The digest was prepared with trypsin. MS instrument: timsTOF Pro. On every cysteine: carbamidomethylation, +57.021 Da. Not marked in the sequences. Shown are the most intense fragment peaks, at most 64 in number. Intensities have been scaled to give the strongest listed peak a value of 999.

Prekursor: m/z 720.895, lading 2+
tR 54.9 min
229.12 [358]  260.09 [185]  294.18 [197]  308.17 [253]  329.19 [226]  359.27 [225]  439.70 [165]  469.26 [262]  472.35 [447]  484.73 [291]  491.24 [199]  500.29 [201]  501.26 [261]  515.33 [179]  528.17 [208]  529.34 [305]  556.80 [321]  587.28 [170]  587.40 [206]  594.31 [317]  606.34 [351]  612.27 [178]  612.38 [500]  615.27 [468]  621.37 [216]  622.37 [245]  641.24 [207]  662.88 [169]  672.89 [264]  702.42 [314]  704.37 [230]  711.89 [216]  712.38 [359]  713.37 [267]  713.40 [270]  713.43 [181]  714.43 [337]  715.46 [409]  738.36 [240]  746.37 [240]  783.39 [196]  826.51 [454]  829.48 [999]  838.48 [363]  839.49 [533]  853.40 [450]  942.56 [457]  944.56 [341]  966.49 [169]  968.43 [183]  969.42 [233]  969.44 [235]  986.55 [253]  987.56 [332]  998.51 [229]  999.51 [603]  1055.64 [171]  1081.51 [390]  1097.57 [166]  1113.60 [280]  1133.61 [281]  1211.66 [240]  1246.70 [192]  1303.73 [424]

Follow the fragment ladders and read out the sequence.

With m/z 720.895 and charge 2+, the precursor has a neutral mass of 1439.775 Da.

Here is the y series, read from the C-terminus and starting from water plus a proton (19.018):
y ion 515.33: +496.31 = an unread stretch
y ion 612.38: +97.05 = P
y ion 713.43: +101.05 = T
y ion 826.51: +113.08 = L/I
y ion 986.55: +160.04 = C(+57.02)
y ion 1133.61: +147.06 = F
y ion 1246.70: +113.09 = L/I
y ion 1303.73: +57.03 = G
Spacing between the final y ion and MH+: 137.05 = H

b ladder (N-terminus first), start = proton (1.007):
b ion 308.17: +307.16 = an unread stretch
b ion 615.27: +307.10 = possibly C(+57.02) + F (order not shown)

That gives HGLFCLTP<496.31>; these steps do not settle the rest. Mass does not tell L from I, so L stands for either.

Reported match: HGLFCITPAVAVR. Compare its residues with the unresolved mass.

Gap 496.31 -> AVAVR (496.312)
Its calculated mass is 1439.771 Da, and the precursor gives 1439.775.

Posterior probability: 0.99
Explained peaks: b3 308.17, y5 515.33, a5 587.28, y6 612.38, b5 615.27, p-H2O²⁺ 711.89, p-NH3²⁺ 712.38, y7 713.43, y8 826.51, y9 986.55, y10 1133.61, y11 1246.70, y12 1303.73
Probable co-eluting peptide: DLVLCHNDLLVK/2 at m/z 719.89, with y3 359.27, y4 472.35, b6 738.36, y7 838.48, y8 998.51